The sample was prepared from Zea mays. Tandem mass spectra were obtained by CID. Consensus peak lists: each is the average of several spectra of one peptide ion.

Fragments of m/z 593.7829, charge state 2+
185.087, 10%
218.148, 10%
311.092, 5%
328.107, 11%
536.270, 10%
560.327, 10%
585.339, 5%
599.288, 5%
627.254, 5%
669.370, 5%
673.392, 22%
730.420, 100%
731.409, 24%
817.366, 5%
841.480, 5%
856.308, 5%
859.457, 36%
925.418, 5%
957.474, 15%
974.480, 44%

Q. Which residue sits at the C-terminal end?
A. Lysine, written K.

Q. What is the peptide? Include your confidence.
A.
1. DPDEGIDNIAK, firm, 99%

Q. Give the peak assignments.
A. a2 = 185.09, y2 = 218.15, b3 = 328.11, y10(2+) = 536.27, b6 = 627.25, y6 = 673.39, y7 = 730.42, b8 = 856.31, y8 = 859.46, y9-NH3 = 957.47, y9 = 974.48

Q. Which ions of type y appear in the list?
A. y2, y6, y7, y8, y9 and y10.

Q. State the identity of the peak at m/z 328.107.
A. The annotation at m/z 328.107 is b3, which stands for the first 3 residues (DPD), charge 1+.

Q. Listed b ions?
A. b3, b6 and b8.